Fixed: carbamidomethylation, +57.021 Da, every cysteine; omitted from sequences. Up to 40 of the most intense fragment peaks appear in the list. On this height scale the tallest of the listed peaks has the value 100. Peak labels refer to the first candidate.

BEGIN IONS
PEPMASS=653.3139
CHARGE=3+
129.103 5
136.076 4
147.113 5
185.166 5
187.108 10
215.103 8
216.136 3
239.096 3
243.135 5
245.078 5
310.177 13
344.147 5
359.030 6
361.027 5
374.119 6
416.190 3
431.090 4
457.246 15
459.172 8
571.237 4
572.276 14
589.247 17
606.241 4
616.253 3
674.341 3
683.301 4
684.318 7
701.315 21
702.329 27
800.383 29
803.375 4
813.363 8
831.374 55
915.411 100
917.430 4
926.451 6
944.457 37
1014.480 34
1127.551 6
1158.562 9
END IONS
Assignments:
147.113 y1 +K
310.177 y2 +Y
457.246 y3 +F
572.276 y4 +D
701.315 y5 +E
800.383 y6 +V
915.411 y7 +D
1014.480 y8 +V
216.136 b2 +SK
589.247 b5 +DEE
702.329 b6 +I
831.374 b7 +E
416.190 b7^2
944.457 b8 +L
1158.562 b10 +VD
129.103 y1-18
683.301 y5-18
571.237 b5-18
684.318 b6-18
813.363 b7-18
926.451 b8-18
674.341 a6
803.375 a7
187.108 int(VD-28)
215.103 int(VD)
243.135 int(EI)
245.078 int(DE)
344.147 int(DVE)
374.119 int(DEE)
459.172 int(DVED)
136.076 immonium Y
Assignment: SKDEEIELVDVEDFYK
Reliability: almost certain
Calculated monoisotopic mass: 1956.9204 Da | Precursor error: -0.3 ppm | Backbone bonds with an ion: 12 of 15 | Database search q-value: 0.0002 | Measured neutral mass: 1956.920 Da | Residues the ladder does not order: S1-K2, D3-E5

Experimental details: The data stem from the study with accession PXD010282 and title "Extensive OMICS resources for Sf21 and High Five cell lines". Organisms in this study: Spodoptera frugiperda and Trichoplusia ni. The sample: strain: High Five; material: cells; extract: tryptic peptides, high pH reversed-phase prefractionated; method: MaxQuant Andromeda peak list, HCD FTMS. For digestion, trypsin was used. The peak lists were processed by MaxQuant, which moves fragments of known charge to their 1+ m/z.